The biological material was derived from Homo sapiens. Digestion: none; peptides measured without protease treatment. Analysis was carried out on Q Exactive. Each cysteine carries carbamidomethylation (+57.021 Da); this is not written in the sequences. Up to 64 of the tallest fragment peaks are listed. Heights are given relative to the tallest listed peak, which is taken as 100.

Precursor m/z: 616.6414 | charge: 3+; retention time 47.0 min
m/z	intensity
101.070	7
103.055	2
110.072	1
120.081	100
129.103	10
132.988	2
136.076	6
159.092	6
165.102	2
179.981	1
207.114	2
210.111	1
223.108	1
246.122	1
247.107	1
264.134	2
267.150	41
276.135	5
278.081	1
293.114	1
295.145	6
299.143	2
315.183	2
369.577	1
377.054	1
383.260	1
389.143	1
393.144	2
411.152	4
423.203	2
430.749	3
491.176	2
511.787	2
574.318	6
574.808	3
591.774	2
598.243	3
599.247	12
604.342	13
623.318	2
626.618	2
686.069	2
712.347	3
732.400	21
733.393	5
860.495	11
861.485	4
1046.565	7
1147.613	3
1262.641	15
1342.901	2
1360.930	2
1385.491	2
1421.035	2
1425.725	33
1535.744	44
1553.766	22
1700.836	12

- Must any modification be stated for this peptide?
  No modification to report.

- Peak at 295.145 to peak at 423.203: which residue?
  For a gap of 128.058, the match is glutamine (Q), with residue mass 128.059.

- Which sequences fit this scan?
  FFQYDTWKQSTQRL, firm

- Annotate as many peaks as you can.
  y(5) (604.34) | y(6) (732.40) | y(7) (860.50) | y(7)^2 (430.75) | y(8) (1046.57) | y(9) (1147.61) | y(9)^2 (574.32) | y(10) (1262.64) | y(11) (1425.73) | y(12) (1553.77) | y(13) (1700.84) | b(2) (295.15) | b(3) (423.20) | y(10)-17^2 (623.32) | y(12)-18 (1535.74) | a(2) (267.15) | int. FQ (276.14) | int. WK (315.18) | immonium Q (101.07) | immonium F (120.08) | immonium Y (136.08) | immonium W (159.09)

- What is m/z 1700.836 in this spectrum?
  The identity of the m/z 1700.836 peak is y(13): the last 13 residues (FQYDTWKQSTQRL), charge 1+.